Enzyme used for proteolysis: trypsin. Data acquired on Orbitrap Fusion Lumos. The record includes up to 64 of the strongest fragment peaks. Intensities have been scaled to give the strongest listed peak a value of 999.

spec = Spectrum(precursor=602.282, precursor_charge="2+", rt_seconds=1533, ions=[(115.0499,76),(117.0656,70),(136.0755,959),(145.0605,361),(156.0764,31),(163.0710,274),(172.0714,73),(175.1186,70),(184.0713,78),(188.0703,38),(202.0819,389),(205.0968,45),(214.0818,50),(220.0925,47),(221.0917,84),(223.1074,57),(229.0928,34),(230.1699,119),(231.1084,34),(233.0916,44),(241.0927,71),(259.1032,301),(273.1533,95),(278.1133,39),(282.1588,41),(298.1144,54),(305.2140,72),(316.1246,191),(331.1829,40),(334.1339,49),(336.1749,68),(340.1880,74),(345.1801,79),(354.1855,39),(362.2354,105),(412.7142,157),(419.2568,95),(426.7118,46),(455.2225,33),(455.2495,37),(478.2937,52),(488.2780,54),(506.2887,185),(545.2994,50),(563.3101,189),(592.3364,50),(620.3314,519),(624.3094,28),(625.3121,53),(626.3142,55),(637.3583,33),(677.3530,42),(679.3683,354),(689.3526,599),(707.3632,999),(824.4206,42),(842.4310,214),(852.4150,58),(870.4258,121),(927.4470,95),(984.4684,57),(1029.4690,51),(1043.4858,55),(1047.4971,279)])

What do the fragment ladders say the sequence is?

Given a precursor m/z of 602.282 and a charge of 2+, the neutral mass equals 1202.549 Da.

From a start of water plus a proton (19.018), the y ions read from the C-terminal end:
y2 163.0710: +144.0532 = a gap that fits G + S (order open)
y3 220.0925: +57.0215 = G
y(n) 334.1339: +114.0414 = possibly N, or G + G
MH+ exceeds the last y ion by 869.42, corresponding to an unread stretch

b series, read from the N-terminus, starting from a proton (1.007):
b1 362.2354: +361.2281 = G with the terminal +304.21
b2 419.2568: +57.0214 = G
b3 506.2887: +87.0319 = S
b4 563.3101: +57.0214 = G
b5 620.3314: +57.0213 = G
b6 707.3632: +87.0318 = S
b7 870.4258: +163.0626 = Y
b8 927.4470: +57.0212 = G
b9 984.4684: +57.0214 = G
Beyond the last b ion, up to the whole peptide (MH+, less water): 201.08 = a gap that fits N + S (order open)

Result: [TMTpro]-GGSGGSYGGG[144.0532 Da], incomplete where a mass is shown.

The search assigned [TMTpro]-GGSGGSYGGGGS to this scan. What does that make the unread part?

144.0532: GS, 144.053 by calculation
The whole peptide comes to 1202.549 Da, against 1202.549 measured.

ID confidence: 99%
Ions assigned:
707.3632 b(6)
136.0755 imm Y
689.3526 b(6)-18
620.3314 b(5)
202.0819 y(3)-18
145.0605 y(2)-18
679.3683 a(6)
259.1032 y(4)-18
163.0710 y(2)
842.4310 a(7)
316.1246 y(5)-18
563.3101 b(4)
506.2887 b(3)
870.4258 b(7)
362.2354 b(1)
419.2568 b(2)
927.4470 b(8)
221.0917 int. YG
115.0499 int. GG
172.0714 int. GGG
305.2140 whole tag
852.4150 b(7)-18
984.4684 b(9)
488.2780 b(3)-18
478.2937 a(3)
545.2994 b(4)-18
592.3364 a(5)
334.1339 y(5)
220.0925 y(3)
278.1133 int. YGG
229.0928 int. GGGG